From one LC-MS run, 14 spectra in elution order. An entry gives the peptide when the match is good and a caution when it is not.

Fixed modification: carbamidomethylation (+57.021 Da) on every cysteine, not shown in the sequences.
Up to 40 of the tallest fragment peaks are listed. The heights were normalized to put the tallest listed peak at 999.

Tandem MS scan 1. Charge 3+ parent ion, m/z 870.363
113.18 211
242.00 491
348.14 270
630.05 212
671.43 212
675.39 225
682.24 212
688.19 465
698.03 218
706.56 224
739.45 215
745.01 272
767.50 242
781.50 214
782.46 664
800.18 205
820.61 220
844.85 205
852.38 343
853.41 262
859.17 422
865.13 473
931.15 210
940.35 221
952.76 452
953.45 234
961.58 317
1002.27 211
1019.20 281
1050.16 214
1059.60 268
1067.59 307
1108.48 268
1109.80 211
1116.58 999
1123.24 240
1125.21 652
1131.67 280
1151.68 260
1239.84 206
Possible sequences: {"(carb)-SETPDGDKTHEGSGQGHSAPDQTNN": "weak"}
Ion assignments: 1125.21 (y_22++), 242.00 (b_2-H2O), 688.19 (y_6), 952.76 (b_19-H2O++ or b_19-NH3++), 961.58 (b_19++), 1067.59 (b_21++), 1019.20 (y_20++), 1131.67 (b_22++), 745.01 (b_7), 348.14 (y_3), 630.05 (b_6), 1239.84 (y_24++)

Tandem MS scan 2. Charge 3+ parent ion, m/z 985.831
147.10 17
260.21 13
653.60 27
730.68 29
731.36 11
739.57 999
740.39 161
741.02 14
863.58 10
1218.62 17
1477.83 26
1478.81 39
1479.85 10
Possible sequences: {"KEISIAETEM(ox)PGLMSTRAEYGASQPLK as its M+2 isotope": "very weak", "KEISIAETEMPGLM(ox)STRAEYGASQPLK as its M+2 isotope": "very weak"}
The doubt is over which residue is modified.
Ion assignments for the first candidate: 147.10 (y_1), 260.21 (y_2), 863.58 (y_8)

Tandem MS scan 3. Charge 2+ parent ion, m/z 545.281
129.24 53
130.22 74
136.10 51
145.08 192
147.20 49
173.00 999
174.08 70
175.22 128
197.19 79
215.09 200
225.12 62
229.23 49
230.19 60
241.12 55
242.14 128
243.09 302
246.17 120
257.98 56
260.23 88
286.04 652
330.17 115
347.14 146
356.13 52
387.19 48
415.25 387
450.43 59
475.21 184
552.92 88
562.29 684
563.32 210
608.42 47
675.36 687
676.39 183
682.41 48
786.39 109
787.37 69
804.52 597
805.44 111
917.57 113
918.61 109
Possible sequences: {"(carb)-EIELSQTAR": "strong"}
Mods: carbamylation on the N-terminus | Monoisotopic mass: 1088.5462 Da | Share of listed intensity explained: 77% | From protein: Large ribosomal subunit protein bL28 (rpmB, A9W6T5) | Residues: 74-82
Ion assignments: 173.00 (b_1), 675.36 (y_6), 562.29 (y_5), 286.04 (b_2), 804.52 (y_7), 415.25 (b_3), 563.32 (y_5 13C), 145.08 (a_1), 475.21 (y_4), 676.39 (y_6 13C), 347.14 (y_3), 175.22 (y_1), 246.17 (y_2), 330.17 (y_3-NH3), 917.57 (y_8), 805.44 (y_7 13C), 786.39 (y_7-H2O), 450.43 (y_8-H2O++), 257.98 (a_2), 387.19 (a_3)

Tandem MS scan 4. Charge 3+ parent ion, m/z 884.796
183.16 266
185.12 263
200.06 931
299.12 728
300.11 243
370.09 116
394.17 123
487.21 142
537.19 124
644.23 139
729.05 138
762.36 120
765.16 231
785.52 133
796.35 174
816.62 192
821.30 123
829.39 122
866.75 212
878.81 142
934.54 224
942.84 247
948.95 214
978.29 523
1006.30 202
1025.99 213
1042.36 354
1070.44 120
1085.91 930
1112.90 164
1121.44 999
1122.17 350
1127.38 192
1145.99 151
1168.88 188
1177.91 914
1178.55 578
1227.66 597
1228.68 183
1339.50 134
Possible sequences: {"AQVIASQAQVQANEVALN(deam)GVREEAR": "very weak"}
Ion assignments: 1121.44 (y_21++), 200.06 (b_2), 1085.91 (y_20++), 1177.91 (y_22++), 299.12 (b_3), 978.29 (y_18++), 1042.36 (y_19++), 183.16 (b_2-NH3), 942.84 (y_17++), 765.16 (y_14++), 816.62 (y_7), 487.21 (y_4-NH3), 785.52 (y_22+++), 394.17 (b_4-H2O), 829.39 (y_15++)

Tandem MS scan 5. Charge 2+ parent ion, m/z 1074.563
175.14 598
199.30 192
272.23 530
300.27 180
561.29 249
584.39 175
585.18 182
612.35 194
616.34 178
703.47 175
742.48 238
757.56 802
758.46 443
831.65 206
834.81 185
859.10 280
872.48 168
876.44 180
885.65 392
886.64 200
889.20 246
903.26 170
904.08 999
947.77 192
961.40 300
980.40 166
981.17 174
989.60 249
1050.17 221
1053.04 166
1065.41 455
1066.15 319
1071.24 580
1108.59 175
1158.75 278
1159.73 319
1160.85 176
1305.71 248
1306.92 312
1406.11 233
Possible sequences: {"ILDGSGAEVFSWKPVTAVDR as its M+1 isotope": "very strong"}
Mods: none | Monoisotopic mass: 2146.1059 Da | Share of listed intensity explained: 41%
Ion assignments: 757.56 (y_7), 175.14 (y_1), 272.23 (y_2-H2O), 1065.41 (precursor-H2O++), 758.46 (y_7 13C), 885.65 (y_8), 1158.75 (y_10), 989.60 (b_10), 561.29 (y_5), 1305.71 (y_11), 831.65 (y_15++), 886.64 (y_8 13C), 199.30 (a_2)

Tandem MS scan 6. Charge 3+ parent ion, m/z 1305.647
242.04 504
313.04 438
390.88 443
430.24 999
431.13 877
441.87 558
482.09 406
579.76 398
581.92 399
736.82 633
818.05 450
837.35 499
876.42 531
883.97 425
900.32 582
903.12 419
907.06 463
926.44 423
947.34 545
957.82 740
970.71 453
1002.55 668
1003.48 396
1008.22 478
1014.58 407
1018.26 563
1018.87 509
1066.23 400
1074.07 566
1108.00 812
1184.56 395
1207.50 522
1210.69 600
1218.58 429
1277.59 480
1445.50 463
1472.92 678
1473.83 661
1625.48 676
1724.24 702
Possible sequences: not identified

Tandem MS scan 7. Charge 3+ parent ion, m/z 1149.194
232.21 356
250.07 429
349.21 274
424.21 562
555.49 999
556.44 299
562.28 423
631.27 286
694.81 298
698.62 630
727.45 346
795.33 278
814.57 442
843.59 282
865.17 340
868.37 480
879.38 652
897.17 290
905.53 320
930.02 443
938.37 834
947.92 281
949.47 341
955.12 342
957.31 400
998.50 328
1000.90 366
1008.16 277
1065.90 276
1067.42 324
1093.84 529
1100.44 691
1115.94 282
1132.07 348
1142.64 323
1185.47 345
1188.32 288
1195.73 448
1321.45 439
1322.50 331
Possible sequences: {"PVNLMPVNAADSASLTDESIVGGDGGVDDSGASN(deam)GR": "weak"}
Ion assignments: 555.49 (b_5), 879.38 (y_9), 424.21 (b_4), 1321.45 (y_15), 562.28 (y_6), 957.31 (b_19++), 232.21 (y_2), 1322.50 (y_15 13C), 556.44 (b_5 13C), 631.27 (y_7-H2O), 947.92 (b_19-H2O++)

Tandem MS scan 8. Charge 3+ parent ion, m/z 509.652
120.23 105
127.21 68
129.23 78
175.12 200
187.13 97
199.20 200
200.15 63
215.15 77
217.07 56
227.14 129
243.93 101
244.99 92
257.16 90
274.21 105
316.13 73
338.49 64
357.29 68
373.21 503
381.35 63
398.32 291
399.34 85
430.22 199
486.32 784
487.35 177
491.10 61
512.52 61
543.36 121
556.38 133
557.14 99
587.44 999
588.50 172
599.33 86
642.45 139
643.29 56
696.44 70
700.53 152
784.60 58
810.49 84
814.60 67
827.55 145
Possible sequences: {"(carb)-ILKPFANLTIVVR": "weak", "ILK(carb)PFANLTIVVR": "very weak"}
The doubt is over which residue is modified.
From protein: Large ribosomal subunit protein uL22 (rplV, A9W4Q6) | Residues: 108-120
Ion assignments for the first candidate: 587.44 (y_5), 486.32 (y_4), 373.21 (y_3), 398.32 (b_3), 175.12 (y_1), 487.35 (y_4 13C), 588.50 (y_5 13C), 700.53 (y_6), 827.55 (b_7), 642.45 (b_5), 556.38 (y_10-H2O++), 274.21 (y_2), 120.23 (imm(F)), 243.93 (y_4++), 187.13 (y_3++), 257.16 (y_2-NH3), 399.34 (b_3 13C), 810.49 (b_7-NH3), 129.23 (a_1), 696.44 (b_6-NH3), 357.29 (b_6++), 814.60 (y_7), 381.35 (b_3-NH3), 512.52 (b_9-H2O++), 643.29 (b_5 13C)

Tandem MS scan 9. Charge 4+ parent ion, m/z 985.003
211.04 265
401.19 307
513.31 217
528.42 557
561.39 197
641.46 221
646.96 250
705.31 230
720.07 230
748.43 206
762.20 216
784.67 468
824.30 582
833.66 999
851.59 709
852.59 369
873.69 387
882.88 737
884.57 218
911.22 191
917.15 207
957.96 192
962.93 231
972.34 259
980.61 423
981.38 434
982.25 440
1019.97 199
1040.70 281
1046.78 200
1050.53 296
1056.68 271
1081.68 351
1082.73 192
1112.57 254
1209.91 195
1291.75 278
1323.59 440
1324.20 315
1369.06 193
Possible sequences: {"DIAQKFNNDFAGSILAHGHGEQFFPITEPLIGGPAAR as its M+1 isotope": "moderate"}
Ion assignments: 833.66 (b_23+++ or y_9-H2O), 882.88 (b_24+++), 851.59 (y_9), 528.42 (y_6), 784.67 (b_22+++), 1323.59 (b_24++), 980.61 (y_10), 852.59 (y_9 13C), 1081.68 (y_11), 1040.70 (y_30+++), 1291.75 (y_13), 705.31 (b_13++), 720.07 (y_14++), 641.46 (y_7), 1082.73 (y_11 13C)

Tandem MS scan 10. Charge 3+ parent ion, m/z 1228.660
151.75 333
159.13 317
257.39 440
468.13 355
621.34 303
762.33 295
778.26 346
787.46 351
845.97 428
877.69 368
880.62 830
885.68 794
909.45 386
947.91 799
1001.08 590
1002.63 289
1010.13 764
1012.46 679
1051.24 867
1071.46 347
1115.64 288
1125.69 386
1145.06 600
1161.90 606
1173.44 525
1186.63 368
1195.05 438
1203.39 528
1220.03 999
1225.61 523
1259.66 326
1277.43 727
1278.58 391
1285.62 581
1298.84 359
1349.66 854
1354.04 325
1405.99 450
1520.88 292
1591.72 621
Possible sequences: {"LSLGYSHDIEYEIPAGITIVTPKPTEIVVSGIDR(cit)": "very weak"}
Ion assignments: 1051.24 (y_29+++), 1349.66 (y_25++), 1285.62 (y_24++), 1186.63 (y_11), 621.34 (b_6), 1520.88 (b_13), 1115.64 (b_10)

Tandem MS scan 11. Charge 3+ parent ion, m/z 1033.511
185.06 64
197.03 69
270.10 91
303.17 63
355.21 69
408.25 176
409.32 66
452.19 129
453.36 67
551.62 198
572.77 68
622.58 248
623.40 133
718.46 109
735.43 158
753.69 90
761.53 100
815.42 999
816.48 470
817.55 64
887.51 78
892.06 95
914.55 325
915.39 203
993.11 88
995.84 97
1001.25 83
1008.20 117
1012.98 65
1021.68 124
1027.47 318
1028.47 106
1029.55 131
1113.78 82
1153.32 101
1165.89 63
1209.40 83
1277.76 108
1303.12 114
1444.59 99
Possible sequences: {"LGIPVAAIVDTN(deam)CNPDGISYIVPANDDAGR": "weak", "LGIPVAAIVDTNCN(deam)PDGISYIVPANDDAGR": "very weak", "LGIPVAAIVDTNCNPDGISYIVPANDDAGR as its M+1 isotope": "very weak"}
From protein: Small ribosomal subunit protein uS2 (rpsB, A9W4G3) | Residues: 179-208
Ion assignments for the first candidate: 815.42 (y_8), 816.48 (y_8 13C), 914.55 (y_9), 1027.47 (y_10), 622.58 (b_7), 915.39 (y_9 13C), 551.62 (b_6), 408.25 (y_8++), 735.43 (b_8), 623.40 (b_7 13C), 718.46 (y_7), 1277.76 (y_12), 1028.47 (y_10 13C), 887.51 (y_17++), 1165.89 (b_12), 303.17 (y_3)

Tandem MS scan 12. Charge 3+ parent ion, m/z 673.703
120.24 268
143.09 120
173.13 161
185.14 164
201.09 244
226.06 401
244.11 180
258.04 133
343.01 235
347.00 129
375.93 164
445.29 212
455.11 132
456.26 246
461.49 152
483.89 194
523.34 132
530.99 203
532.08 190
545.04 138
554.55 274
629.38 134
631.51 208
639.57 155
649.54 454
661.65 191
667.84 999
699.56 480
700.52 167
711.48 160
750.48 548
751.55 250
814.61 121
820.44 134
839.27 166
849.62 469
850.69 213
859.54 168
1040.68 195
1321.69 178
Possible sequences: {"(carb)-SLVDKIPCTIVTGFLGAGK": "weak"}
Ion assignments: 667.84 (precursor-H2O+++), 750.48 (y_8), 699.56 (b_6), 849.62 (y_9), 649.54 (y_7), 226.06 (b_2-H2O), 120.24 (imm(F)), 751.55 (y_8 13C), 343.01 (b_3), 850.69 (y_9 13C), 445.29 (y_5), 631.51 (y_7-H2O), 244.11 (b_2), 700.52 (b_6 13C), 839.27 (y_16++), 375.93 (y_8++), 523.34 (y_11-H2O++)

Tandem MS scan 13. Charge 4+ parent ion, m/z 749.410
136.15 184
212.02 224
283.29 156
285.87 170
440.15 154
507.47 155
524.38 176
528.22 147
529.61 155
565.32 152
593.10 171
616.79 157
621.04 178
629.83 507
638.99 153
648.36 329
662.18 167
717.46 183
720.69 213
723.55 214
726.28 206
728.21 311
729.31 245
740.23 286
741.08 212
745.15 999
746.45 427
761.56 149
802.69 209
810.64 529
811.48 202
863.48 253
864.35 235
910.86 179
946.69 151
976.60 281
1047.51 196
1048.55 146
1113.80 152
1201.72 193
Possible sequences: unassigned

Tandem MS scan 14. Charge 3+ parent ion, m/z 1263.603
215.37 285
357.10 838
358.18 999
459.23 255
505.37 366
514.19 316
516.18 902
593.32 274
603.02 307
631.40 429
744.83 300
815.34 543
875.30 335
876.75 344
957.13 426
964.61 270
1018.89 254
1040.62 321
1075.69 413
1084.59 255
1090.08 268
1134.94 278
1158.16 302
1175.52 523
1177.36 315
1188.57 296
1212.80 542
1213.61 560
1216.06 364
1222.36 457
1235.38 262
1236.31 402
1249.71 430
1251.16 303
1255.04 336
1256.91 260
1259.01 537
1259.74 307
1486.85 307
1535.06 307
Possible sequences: {"AVDAVQSEILDAIGGMDAEDQVAVDEAM(ox)IALDGTPNK as its M+1 isotope": "weak", "AVDAVQSEILDAIGGM(ox)DAEDQVAVDEAMIALDGTPNK as its M+1 isotope": "weak"}
The doubt is over which residue is modified.
From protein: Enolase (eno, A9W6G9) | Residues: 67-103
Ion assignments for the first candidate: 358.18 (y_3), 516.18 (y_5), 357.10 (b_4), 815.34 (y_8), 1212.80 (b_12), 1175.52 (y_22++), 631.40 (y_6), 1075.69 (y_10), 1256.91 (b_25++), 459.23 (y_4)

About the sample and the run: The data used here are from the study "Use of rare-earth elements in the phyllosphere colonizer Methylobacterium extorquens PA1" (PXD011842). Species: Methylorubrum extorquens PA1. Sample conditions: strain: PA1; material: bacterial cells. The enzyme used for digestion was trypsin. Fragmentation by HCD; spectra measured on Orbitrap Fusion. The fragment scans are low resolution (about ±0.5 m/z).